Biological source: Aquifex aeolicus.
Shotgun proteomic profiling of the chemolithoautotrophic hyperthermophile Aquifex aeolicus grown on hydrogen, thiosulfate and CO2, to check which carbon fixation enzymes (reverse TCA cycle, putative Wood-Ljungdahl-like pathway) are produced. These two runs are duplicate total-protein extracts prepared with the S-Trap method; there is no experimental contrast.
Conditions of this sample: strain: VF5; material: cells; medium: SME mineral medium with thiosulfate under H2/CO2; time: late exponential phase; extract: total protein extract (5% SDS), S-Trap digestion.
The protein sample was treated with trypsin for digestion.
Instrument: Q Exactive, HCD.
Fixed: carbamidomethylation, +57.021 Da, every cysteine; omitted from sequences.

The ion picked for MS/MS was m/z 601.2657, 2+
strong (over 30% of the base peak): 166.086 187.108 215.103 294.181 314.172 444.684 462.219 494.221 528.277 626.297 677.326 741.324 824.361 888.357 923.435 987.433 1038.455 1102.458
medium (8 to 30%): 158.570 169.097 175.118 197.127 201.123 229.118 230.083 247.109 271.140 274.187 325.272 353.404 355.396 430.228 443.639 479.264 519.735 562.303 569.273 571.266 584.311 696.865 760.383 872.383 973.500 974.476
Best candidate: VDVM(+15.99)DM(+15.99)GQFK (firm)
Modifications: oxidation on M4 and oxidation on M6 | Elemental formula: C50H80N12O18S2 | Monoisotopic mass: 1200.5155 Da | Error: +1.1 ppm | Matched intensity: 64% | Cleavages seen: 7 of 9 | Protein match: Ferredoxin oxidoreductase beta subunit (forB2, O67230) | Location: 33-42 | Protein's organism: Aquifex aeolicus | Neutral mass: 1200.517 Da | Stretches of unproven order: G7-Q8, F9-K10
Explained peaks:
  187.108 a2+
  215.103 b2+
  294.181 y2+
  314.172 b3+
  444.684 y7++
  462.219 y8-CH4SO++
  479.264 y4+
  494.221 y8++
  562.303 y5-CH4SO+
  626.297 y5+
  677.326 y6-CH4SO+
  741.324 y6+
  824.361 y7-CH4SO+
  888.357 y7+
  923.435 y8-CH4SO+
  987.433 y8+
  1038.455 y9-CH4SO+
  1102.458 y9+